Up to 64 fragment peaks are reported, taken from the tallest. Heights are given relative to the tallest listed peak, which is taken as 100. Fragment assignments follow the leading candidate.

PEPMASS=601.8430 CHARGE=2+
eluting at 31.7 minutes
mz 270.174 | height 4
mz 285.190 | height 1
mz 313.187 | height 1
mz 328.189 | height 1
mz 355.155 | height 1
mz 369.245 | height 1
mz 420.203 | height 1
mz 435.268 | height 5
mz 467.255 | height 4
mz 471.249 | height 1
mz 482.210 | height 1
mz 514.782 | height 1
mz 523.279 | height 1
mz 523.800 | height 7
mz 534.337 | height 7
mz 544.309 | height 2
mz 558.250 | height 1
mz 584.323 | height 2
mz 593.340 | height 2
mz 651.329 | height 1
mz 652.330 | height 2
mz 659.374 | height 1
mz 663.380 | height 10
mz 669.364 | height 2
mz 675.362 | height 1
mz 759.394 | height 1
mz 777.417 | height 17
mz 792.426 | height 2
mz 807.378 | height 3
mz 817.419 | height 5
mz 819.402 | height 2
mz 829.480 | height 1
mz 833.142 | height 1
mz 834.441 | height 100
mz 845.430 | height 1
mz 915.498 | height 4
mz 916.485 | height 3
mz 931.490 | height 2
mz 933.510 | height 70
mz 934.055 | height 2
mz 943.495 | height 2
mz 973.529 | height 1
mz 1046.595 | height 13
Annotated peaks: 435.268 = y3+ +LFR, 534.337 = y4+ +V, 663.380 = y5+ +E, 777.417 = y6+ +N, 834.441 = y7+ +G, 933.510 = y8+ +V, 467.255 = y8++, 1046.595 = y9+ +I, 523.800 = y9++, 369.245 = b4+, 817.419 = y7-NH3+, 915.498 = y8-H2O+, 916.485 = y8-NH3+, 523.279 = b6-NH3+, 652.330 = b7-NH3+, 593.340 = precursor-NH3++
Possible sequences: {"GVIVGNEVLFR": "high"}
Modifications: none
Theoretical neutral mass: 1201.6819 Da
Error: -8.7 ppm
Protein: glucan endo-1,3-beta-D-glucosidase (PDIGIT_LOCUS13934, A0A9W4URY5)
Species: Periconia digitata
Measured neutral mass: 1201.671 Da

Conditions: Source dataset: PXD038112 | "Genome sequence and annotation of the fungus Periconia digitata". The sample was taken from Periconia digitata. Experimental condition: strain: Y3 (CNCM I-4278); material: mycelium. The proteins had been digested by trypsin. Spectrometer: timsTOF Pro.